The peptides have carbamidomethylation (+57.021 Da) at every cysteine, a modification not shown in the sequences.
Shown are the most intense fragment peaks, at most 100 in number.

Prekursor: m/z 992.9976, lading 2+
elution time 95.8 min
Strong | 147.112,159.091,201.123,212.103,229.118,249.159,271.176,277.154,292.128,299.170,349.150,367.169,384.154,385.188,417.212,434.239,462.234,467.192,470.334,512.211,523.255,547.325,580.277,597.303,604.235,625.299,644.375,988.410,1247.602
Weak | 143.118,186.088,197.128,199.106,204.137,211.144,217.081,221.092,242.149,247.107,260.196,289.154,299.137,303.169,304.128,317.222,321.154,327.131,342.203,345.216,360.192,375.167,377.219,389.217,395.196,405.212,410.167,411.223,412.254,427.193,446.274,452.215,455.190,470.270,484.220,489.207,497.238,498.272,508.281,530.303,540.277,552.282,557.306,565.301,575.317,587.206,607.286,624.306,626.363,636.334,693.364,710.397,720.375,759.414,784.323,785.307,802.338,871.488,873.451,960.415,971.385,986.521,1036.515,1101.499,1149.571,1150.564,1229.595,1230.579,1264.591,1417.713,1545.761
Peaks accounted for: 147.112 = y(1) +K; 260.196 = y(2) +I; 446.274 = y(3) +W; 547.325 = y(4) +T; 644.375 = y(5) +P; 759.414 = y(6) +D; 873.451 = y(7) +N; 1036.515 = y(8) +Y; 1150.564 = y(9) +N; 1247.602 = y(10) +P; 624.306 = y(10)++; 1417.713 = y(12) +GI; 1545.761 = y(14) +GA; 277.154 = b(2) +IY; 497.238 = b(4) +YG; 625.299 = b(6) +AG; 530.303 = y(4)-NH3; 626.363 = y(5)-H2O; 1229.595 = y(10)-H2O; 1230.579 = y(10)-NH3; 607.286 = b(6)-H2O; 720.375 = b(7)-H2O; 249.159 = a(2); 597.303 = a(6); 186.088 = int. GAG; 242.149 = int. AGI; 292.128 = int. YGA; 299.170 = int. GAGI; 327.131 = int. NDP; 349.150 = int. YGAG; 375.167 = int. PNY; 384.154 = int. YYG; 385.188 = int. PTW; 455.190 = int. YYGA; 489.207 = int. PNYN; 498.272 = int. PTWI; 604.235 = int. PNYND; 159.091 = imm(W)
Proposed peptide: IYYGAGIPNYNDPTWIK
Assignment confidence: firm
Chemical formula: C95H133N21O26
Calculated monoisotopic mass: 1983.9731 Da
Cleavages seen: 15 of 16

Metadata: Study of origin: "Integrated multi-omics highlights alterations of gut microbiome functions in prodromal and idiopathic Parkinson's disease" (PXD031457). Conditions of this sample: organism: human gut metagenome; material: feces. Digestion of the proteins employed trypsin. The spectra were recorded on Q Exactive HF.